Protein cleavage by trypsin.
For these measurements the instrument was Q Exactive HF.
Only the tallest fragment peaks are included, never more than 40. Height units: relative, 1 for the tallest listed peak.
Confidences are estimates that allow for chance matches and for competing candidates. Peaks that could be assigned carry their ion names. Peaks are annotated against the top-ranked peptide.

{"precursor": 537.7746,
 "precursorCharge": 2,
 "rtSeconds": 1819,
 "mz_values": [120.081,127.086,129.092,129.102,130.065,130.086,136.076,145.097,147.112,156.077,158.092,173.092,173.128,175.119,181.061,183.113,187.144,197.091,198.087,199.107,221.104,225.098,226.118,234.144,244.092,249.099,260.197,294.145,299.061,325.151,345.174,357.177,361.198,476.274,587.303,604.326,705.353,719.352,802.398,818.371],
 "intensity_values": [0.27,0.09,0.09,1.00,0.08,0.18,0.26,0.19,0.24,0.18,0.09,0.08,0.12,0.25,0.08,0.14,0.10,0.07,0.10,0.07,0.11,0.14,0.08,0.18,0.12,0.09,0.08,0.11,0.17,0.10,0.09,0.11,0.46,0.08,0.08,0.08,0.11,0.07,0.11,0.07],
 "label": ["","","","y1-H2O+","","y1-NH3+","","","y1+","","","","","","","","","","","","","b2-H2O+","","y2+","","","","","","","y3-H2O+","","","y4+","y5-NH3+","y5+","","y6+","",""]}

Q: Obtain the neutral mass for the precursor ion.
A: Using (m/z − 1.00728) × 2, the mass is 1073.535 Da.

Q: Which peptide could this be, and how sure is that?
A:
- QNLDQLESK 0.99

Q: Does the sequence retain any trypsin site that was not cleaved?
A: Zero.

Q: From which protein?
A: Tripeptidyl-peptidase sed4 (sed4, Q4WQU0, Aspergillus fumigatus), residues 54 to 62; number of other genes with the same peptide: 7.

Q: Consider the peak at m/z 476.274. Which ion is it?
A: That peak, m/z 476.274, is y4+: the last 4 residues (LESK), charge 1+.

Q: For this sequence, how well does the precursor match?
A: Theory gives m/z 537.7749; the error is then -0.6 ppm.